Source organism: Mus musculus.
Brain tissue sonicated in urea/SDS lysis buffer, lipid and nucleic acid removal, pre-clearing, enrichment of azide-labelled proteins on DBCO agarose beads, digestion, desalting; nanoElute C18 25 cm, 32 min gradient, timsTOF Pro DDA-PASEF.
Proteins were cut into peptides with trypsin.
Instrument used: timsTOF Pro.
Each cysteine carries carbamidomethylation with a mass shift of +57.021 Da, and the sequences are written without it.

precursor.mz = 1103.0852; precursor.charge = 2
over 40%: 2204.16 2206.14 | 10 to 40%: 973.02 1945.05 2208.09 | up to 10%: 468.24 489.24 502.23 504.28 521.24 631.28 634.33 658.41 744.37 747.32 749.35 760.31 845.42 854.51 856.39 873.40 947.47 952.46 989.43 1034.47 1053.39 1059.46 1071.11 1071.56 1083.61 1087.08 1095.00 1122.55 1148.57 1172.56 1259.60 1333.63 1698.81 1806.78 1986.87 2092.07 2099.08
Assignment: LM[Oxidation]PYLDPYITQPVIQIER (0.90)
Precursor error: +0.3 ppm
Cleavages seen: 7 of 17
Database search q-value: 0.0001
From protein: Phosphoinositide 3-kinase regulatory subunit 4 (Pik3r4, Q8VD65)
Observed mass: 2204.156 Da
Residues whose order the peaks leave open: P3-Y4, P7-I9, T10-Q11, P12-R18
Assignments: 521.24 is b4+, 634.33 is b5+, 749.35 is b6+, 854.51 is y7+, 973.02 is y16++, 1083.61 is y9+, 1122.55 is b9+, 1333.63 is b11-H2O+, 1945.05 is y16+, 2092.07 is y17+